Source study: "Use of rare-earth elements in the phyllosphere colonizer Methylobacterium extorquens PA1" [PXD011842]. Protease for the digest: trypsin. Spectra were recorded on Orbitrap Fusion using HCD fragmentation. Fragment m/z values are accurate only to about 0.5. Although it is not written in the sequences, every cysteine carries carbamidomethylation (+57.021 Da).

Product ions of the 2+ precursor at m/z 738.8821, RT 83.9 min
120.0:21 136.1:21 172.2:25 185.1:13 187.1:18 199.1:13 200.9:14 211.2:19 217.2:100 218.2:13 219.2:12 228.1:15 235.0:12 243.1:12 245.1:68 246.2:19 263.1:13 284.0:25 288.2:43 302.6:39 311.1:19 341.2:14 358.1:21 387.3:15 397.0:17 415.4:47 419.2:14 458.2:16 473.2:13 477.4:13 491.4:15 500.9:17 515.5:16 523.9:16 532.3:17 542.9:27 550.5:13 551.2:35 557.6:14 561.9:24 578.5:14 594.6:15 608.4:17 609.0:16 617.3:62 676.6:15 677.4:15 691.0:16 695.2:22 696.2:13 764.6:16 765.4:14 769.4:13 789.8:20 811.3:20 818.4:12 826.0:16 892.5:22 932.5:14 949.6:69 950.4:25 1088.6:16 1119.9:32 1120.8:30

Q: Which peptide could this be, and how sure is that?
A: MILGIGTDLCDIR
ID confidence: almost certain
Other possibilities: n/a

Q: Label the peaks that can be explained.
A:
217.2: a2+
245.1: b2+
288.2: y2+
387.3: a4+ or y6-H2O++
415.4: b4+
617.3: y11++
676.6: y5+
892.5: y7+
932.5: y8-NH3+
949.6: y8+
1119.9: y10+

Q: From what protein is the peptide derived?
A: Holo-[acyl-carrier-protein] synthase (acpS, A9W511), residues 1 to 13.

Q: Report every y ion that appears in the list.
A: y2, y5, y7, y8, y10 and y11.

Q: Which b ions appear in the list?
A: b2 and b4.